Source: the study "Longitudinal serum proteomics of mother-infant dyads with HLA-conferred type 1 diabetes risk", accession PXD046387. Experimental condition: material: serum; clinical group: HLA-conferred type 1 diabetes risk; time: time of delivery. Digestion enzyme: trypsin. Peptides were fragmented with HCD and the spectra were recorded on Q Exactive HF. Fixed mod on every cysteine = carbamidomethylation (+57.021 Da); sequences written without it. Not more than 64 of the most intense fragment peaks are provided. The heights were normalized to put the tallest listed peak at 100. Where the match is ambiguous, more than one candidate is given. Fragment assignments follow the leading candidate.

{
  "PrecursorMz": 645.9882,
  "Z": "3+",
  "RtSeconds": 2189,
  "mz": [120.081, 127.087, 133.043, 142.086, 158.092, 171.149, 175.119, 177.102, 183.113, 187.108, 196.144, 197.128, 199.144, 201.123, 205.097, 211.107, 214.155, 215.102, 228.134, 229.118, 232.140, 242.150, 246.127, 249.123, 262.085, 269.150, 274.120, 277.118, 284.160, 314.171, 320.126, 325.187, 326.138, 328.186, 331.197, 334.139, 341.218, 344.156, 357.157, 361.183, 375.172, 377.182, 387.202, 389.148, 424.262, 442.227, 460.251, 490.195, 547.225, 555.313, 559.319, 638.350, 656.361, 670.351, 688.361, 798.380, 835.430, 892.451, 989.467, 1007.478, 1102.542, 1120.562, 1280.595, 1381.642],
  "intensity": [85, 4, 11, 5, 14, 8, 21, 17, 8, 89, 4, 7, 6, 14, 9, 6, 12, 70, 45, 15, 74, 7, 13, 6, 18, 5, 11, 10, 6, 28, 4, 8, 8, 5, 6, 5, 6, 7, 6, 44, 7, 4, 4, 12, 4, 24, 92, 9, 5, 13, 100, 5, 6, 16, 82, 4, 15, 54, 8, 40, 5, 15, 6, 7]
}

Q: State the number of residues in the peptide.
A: Its length is 17 residues.

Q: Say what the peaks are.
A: 120.081 = imm(F); 133.043 = imm(C(cam)); 158.092 = y1-NH3; 171.149 = VV-CO internal; 175.119 = y1; 177.102 = GF-CO internal; 187.108 = a2; 199.144 = VV internal; 201.123 = LD-CO internal; 205.097 = GF internal; 214.155 = QI-CO internal; 215.102 = b2; 228.134 = VQ internal; 229.118 = LD internal; 232.140 = y2; 242.150 = QI internal; 246.127 = CL-CO internal; 249.123 = FE-CO internal; 262.085 = TC internal; 274.120 = CL internal; 277.118 = FE internal; 314.171 = b3; 320.126 = DGF internal; 328.186 = EVV internal; 334.139 = GFE internal; 341.218 = VQI internal; 344.156 = y3-NH3; 357.157 = ITC-H2O internal; 361.183 = y3; 375.172 = ITC internal; 389.148 = CLD internal; 442.227 = b4; 460.251 = y4; 490.195 = TCLD internal; 555.313 = b5; 559.319 = y5; 638.350 = b6-H2O; 656.361 = b6; 670.351 = y6-H2O; 688.361 = y6; 798.380 = b7-H2O; 835.430 = y7; 892.451 = y8; 989.467 = y9-H2O; 1007.478 = y9; 1102.542 = y10-H2O; 1120.562 = y10; 1280.595 = y11; 1381.642 = y12

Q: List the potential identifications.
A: DVVQITCLDGFEVVEGR [firm, 99%]